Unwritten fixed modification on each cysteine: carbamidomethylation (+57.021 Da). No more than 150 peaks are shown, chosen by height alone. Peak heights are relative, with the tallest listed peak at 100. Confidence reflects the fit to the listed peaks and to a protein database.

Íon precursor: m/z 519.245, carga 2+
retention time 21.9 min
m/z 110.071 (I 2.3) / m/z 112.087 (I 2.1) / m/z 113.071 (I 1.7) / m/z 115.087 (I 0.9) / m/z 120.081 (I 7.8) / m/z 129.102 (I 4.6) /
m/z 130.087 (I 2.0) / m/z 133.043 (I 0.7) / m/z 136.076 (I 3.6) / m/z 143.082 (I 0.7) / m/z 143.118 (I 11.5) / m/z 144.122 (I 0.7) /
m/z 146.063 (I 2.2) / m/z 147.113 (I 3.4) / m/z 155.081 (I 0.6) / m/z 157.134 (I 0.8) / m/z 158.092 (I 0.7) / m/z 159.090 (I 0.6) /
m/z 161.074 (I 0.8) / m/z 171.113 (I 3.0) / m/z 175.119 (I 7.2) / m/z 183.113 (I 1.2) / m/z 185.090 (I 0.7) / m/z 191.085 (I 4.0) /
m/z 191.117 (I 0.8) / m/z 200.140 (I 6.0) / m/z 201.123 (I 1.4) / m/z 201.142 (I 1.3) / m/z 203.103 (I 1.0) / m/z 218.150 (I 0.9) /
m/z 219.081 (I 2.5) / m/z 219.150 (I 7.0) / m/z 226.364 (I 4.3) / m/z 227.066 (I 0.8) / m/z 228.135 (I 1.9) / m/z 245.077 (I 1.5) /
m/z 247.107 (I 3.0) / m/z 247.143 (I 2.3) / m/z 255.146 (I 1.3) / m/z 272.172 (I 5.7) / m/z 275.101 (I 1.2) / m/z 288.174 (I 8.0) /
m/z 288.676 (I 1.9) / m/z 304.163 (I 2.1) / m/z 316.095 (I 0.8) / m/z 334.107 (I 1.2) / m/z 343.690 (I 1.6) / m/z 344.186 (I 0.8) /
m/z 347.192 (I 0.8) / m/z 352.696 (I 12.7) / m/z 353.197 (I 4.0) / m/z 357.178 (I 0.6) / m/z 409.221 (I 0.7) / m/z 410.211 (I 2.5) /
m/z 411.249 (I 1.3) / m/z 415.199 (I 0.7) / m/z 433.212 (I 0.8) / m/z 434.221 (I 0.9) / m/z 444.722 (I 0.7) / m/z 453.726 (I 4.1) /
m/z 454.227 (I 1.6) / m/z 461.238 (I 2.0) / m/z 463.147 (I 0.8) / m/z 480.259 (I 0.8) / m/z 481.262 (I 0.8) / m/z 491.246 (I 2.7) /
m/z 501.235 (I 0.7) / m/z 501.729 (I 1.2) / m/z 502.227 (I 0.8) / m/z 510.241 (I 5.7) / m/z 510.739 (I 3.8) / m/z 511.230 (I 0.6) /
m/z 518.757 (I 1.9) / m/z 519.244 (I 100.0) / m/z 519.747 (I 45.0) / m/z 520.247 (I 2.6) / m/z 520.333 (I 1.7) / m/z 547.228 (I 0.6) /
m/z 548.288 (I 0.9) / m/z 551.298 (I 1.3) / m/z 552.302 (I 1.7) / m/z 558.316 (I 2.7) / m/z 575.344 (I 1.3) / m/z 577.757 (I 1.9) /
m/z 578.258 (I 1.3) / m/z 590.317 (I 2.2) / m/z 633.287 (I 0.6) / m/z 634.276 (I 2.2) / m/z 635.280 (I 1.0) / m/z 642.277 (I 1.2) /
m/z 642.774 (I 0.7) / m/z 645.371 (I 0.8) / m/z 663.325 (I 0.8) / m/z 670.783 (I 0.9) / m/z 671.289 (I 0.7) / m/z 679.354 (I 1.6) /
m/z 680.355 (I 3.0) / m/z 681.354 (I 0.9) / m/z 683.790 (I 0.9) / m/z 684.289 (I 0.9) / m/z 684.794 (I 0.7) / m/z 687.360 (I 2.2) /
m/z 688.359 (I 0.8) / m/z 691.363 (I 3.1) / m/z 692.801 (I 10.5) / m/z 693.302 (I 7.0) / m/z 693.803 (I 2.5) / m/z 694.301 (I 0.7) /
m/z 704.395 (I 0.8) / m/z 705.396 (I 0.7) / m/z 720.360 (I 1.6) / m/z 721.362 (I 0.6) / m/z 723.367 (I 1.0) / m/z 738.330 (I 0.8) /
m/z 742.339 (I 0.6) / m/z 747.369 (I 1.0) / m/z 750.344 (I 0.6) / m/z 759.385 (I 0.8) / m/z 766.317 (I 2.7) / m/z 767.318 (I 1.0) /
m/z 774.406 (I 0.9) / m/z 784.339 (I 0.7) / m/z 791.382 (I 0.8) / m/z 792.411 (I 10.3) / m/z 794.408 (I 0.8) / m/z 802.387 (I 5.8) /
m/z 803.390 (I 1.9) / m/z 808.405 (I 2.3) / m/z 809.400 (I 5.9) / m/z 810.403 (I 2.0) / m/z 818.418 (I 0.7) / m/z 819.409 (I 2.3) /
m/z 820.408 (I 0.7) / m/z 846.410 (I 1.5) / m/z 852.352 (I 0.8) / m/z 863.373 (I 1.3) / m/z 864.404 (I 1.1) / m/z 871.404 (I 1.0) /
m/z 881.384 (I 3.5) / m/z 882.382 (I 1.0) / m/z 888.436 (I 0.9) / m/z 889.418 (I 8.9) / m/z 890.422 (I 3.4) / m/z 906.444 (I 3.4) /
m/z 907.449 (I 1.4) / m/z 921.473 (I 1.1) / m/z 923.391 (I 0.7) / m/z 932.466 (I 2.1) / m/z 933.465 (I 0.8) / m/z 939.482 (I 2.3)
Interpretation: MSDEFRPR (98%)
PTMs: none; Chemical formula: C43H68N14O14S; Calculated mass: 1036.4760 Da; Taxon: Homo sapiens; Neutral mass: 1036.475 Da; Cleavage: one end was not made by the enzyme
Peak labels: parent^2 (519.244), parent^2 M+1 (519.747), y5^2 (352.696), y7-NH3 (889.418), y4^2 (288.174), F immonium (120.081), y1 (175.119), y6-NH3 (802.387), parent-H2O^2 (510.241), y2 (272.172), y7^2 (453.726), y5^2 M+1 (353.197), a2 (191.085), parent-H2O^2 M+1 (510.739), y7 (906.444), y7-NH3 M+1 (890.422), y4-NH3 (558.316), b6 (766.317), parent^2 M+2 (520.247), y6^2 (410.211), b2 (219.081), y6 (819.409), y5-NH3 (687.360), R-NH3 immonium (112.087), y6-NH3 M+1 (803.390), y4^2 M+1 (288.676), y7^2 M+1 (454.227), y5-H2O^2 (343.690), y7 M+1 (907.449), y4 (575.344), b7 (863.373), y2-NH3 (255.146), y3-NH3 (411.249), b3 (334.107), b6 M+1 (767.318), y7-H2O (888.436), y5 (704.395), y5-NH3 M+1 (688.359), b3-H2O (316.095), y5-NH3^2 (344.186), a6 (738.330), b4 (463.147), y6 M+1 (820.408), y7-H2O^2 (444.722), y1-NH3 (158.092), y5 M+1 (705.396)

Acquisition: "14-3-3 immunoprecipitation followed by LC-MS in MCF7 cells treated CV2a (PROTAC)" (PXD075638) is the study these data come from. The sample was prepared from Homo sapiens. Pan-14-3-3 antibody immunoprecipitation from 1 mg lysate on protein A/G magnetic beads, on-bead trypsin digestion, C18 desalting; nanoLC C18 50 cm, 68 min gradient, Orbitrap Exploris 480, DDA HCD positive mode. Cleaved with trypsin. MS/MS on Orbitrap Exploris 480, fragmentation by HCD.